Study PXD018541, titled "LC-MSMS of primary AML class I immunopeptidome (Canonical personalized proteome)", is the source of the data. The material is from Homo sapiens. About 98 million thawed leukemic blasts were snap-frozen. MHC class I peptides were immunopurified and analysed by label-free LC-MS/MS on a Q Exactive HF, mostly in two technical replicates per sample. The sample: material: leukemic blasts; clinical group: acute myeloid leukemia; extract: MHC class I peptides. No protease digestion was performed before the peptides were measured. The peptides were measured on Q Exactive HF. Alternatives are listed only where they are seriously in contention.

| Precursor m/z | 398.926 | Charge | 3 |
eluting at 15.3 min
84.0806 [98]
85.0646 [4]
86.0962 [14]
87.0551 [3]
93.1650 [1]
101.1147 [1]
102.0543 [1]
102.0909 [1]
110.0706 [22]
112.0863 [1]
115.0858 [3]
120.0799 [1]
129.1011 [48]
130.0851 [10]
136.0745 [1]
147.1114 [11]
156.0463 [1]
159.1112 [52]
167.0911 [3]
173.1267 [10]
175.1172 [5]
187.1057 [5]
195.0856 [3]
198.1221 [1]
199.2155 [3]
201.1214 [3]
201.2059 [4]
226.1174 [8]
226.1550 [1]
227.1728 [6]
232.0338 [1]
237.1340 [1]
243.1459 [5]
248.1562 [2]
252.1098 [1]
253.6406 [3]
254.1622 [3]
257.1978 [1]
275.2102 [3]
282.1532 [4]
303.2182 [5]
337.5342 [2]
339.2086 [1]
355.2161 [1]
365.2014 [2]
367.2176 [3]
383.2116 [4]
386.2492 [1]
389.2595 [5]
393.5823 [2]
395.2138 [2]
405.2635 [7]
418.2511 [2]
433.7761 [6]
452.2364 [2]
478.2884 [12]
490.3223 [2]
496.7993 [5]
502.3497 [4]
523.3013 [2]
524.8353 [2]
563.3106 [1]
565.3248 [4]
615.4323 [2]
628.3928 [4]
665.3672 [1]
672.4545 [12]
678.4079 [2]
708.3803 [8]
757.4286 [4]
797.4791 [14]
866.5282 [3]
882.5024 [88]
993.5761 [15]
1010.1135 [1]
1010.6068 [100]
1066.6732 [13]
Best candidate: KSLGHGLINKK
Match probability: 0.99
Theoretical neutral mass: 1193.7244 Da | Intensity explained: 33% | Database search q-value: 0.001
Peaks accounted for:
y1 147.1114
y2 275.2102
y3 389.2595
y4 502.3497
y5 615.4323
y6 672.4545
y7(2+) 405.2635
y8 866.5282
y8(2+) 433.7761
y9(2+) 490.3223
y10 1066.6732
b4 386.2492
b5 523.3013
b10(2+) 524.8353
y1-17 130.0851
b2-18 198.1221
b5-17(2+) 253.6406
b6-17 563.3106
b6-17(2+) 282.1532
Imm-K-17 84.0806
Imm-L/I 86.0962
Imm-N 87.0551
Imm-H 110.0706